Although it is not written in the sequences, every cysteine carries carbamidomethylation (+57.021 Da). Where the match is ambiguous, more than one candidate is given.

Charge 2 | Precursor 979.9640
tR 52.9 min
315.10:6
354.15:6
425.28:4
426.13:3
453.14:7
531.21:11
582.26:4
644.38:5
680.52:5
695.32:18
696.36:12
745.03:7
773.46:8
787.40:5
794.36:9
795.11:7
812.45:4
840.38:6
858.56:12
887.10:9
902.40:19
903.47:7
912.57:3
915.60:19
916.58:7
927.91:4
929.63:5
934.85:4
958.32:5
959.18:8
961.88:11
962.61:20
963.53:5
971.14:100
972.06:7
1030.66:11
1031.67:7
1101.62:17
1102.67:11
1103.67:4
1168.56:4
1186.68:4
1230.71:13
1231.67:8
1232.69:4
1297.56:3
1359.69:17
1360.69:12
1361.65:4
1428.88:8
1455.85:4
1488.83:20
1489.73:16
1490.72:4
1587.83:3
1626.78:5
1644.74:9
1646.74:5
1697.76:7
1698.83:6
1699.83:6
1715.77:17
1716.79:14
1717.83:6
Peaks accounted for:
315.10 → y3
531.21 → y5
644.38 → y6
773.46 → y7
902.40 → y8
1030.66 → y9
1101.62 → y10
1230.71 → y11
1359.69 → y12
680.52 → y12++
1488.83 → y13
745.03 → y13++
1587.83 → y14
794.36 → y14++
887.10 → y17++
915.60 → y18++
929.63 → b10
1186.68 → b12
1428.88 → b14
1644.74 → b16
354.15 → b5-H2O
453.14 → b6-H2O
582.26 → b7-H2O
840.38 → b9-H2O
1168.56 → b12-H2O
1297.56 → b13-H2O
1626.78 → b16-H2O
1715.77 → b17 or y16
971.14 → precursor-H2O++
903.47 → y8 iso1
1031.67 → y9 iso1
1102.67 → y10 iso1
1231.67 → y11 iso1
1360.69 → y12 iso1
1489.73 → y13 iso1
Candidate: EGGGAVEEEAKEEISEAPK
Probability correct: 99%
Lower-ranked matches: none in contention
Modified residues: none | Intensity explained: 67% | Bond coverage: 13 of 18 | Protein: SWI/SNF related, matrix associated, actin dependent regulator of chromatin, subfamily c, member 2 (Smarcc2, D4A510) | Organism: Rattus norvegicus

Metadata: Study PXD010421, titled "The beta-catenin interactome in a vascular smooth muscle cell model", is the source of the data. Species: Rattus norvegicus. NP-40 lysates immunoprecipitated with anti-beta-catenin or rabbit serum on agarose beads, ammonium hydroxide elution, DTT/iodoacetamide, trypsin digestion; nanoLC C18 60 min gradient, Orbitrap Elite, CID MS/MS in ion trap. Conditions of this sample: strain: A10 (ATCC CRL-1476); material: aortic vascular smooth muscle cells; medium: high glucose DMEM with 10% fetal bovine serum; treatment: anti-beta-catenin antibody pull-down; extract: immunoprecipitate eluate. Digest: trypsin. Instrument used: LTQ Orbitrap Elite. Fragmentation used: CID. The fragment scans are low resolution (about ±0.5 m/z).